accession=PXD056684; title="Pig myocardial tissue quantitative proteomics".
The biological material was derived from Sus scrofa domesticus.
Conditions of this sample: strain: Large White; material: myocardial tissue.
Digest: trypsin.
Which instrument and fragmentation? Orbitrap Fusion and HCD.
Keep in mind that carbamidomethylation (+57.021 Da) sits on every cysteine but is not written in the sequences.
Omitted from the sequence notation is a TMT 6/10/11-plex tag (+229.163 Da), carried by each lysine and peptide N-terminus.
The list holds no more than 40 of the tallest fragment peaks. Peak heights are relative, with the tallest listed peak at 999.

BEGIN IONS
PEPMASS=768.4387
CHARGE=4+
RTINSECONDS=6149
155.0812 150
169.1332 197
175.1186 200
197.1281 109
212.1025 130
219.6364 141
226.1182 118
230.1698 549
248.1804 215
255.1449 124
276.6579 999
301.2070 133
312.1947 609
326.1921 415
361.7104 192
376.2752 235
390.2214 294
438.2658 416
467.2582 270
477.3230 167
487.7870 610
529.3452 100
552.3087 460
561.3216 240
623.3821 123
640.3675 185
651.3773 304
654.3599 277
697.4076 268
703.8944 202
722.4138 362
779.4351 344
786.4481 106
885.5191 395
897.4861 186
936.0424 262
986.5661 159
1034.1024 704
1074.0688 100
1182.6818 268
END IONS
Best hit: AHNVAGPGAPVTTKEPVTVQEILQR (99%)
Error: -2.7 ppm
Explained intensity: 70%
Bonds covered: 15 of 24
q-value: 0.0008
Residues the ladder does not order: P7-G8, P10-V11, T12-E15, P16-V17, Q20-E21, I22-Q24
Fragment ions:
155.08  internal GP
169.13  internal PV-CO
175.12  y1
197.13  internal PV
212.10  internal GPG
219.64  b2(2+)
226.12  internal AGP
230.17  cleaved tag
276.66  b3(2+)
301.21  b1
326.19  b4(2+)
361.71  b5(2+)
390.22  b6(2+)
438.27  b2
467.26  b8(2+)
529.35  y4
552.31  b3
623.38  a4
651.38  b4
722.41  b5
779.44  b6
786.45  y6
885.52  y7
936.04  y14(2+)
986.57  y8
1034.10  y16(2+)
1182.68  y10